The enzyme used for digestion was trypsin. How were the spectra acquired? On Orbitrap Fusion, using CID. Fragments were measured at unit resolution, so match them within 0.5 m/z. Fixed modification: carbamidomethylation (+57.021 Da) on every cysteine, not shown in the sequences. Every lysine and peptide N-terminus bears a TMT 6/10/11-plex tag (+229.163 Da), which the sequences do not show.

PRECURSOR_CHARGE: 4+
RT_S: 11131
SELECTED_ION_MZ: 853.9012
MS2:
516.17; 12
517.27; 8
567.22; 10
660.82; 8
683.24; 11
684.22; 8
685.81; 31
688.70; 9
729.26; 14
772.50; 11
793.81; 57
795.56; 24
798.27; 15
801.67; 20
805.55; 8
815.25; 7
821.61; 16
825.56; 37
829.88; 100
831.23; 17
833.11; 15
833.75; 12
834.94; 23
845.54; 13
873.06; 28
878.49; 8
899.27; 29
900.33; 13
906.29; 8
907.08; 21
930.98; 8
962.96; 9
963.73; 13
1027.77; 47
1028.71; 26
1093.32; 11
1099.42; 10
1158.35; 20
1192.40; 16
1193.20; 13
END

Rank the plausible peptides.
#1 KTTLYFDEEPELEMESLTDS[Phospho]PEDR (confident, 98%)

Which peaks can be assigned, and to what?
[(516.17, "y4"), (683.24, "y5"), (798.27, "y6"), (899.27, "y7"), (1099.42, "y9"), (801.67, "y13^2"), (793.81, "b9^2"), (962.96, "b12^2"), (1027.77, "b13^2"), (1093.32, "b14^2"), (772.50, "b3-NH3"), (829.88, "prec-H3PO4^4"), (900.33, "y7 iso1")]